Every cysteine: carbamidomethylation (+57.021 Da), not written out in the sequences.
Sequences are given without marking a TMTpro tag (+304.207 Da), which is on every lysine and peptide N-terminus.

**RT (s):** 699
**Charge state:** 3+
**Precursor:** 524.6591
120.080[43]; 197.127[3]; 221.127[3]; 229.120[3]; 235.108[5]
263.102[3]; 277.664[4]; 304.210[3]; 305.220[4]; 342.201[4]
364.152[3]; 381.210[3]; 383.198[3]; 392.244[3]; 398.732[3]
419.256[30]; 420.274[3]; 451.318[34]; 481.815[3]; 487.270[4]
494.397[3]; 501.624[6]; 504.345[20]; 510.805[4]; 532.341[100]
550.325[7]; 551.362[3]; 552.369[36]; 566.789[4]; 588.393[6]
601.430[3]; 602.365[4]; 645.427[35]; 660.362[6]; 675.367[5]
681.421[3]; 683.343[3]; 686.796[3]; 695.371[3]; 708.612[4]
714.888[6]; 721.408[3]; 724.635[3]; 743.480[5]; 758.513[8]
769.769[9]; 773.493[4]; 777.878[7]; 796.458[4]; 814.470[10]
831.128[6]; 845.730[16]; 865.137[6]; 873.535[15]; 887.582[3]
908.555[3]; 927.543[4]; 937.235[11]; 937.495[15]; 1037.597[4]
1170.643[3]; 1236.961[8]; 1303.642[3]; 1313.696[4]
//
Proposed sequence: NILIDFTK
Assignment confidence: confident
Modifications: only the fixed ones; Formula: C61[13C]14H124N12[15N]4O19; Precursor mass error: -1.6 ppm; Intensity explained: 63%; Measured neutral mass: 1570.955 Da; Order not shown by the fragments: none
Peak assignments: b2 at 532.34; imm F at 120.08; y2 at 552.37; b3 at 645.43; y1 at 451.32; b1 at 419.26; a2 at 504.35; b5 at 873.54; y4 at 814.47; b4 at 758.51; DF-CO internal at 235.11; LID internal at 342.20; y4-H2O at 796.46; y5 at 927.54; y4-H2O++ at 398.73; DF internal at 263.10; ID internal at 229.12; DFT internal at 364.15; y3-H2O at 681.42

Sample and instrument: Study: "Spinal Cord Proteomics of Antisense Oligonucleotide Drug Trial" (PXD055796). Sample: Homo sapiens. The sample: run type: fraction series; material: spinal cord tissue; extract: high-pH reversed-phase peptide fraction; fraction: 23. For digestion, trypsin was used. Recorded with HCD fragmentation (instrument: Orbitrap Astral).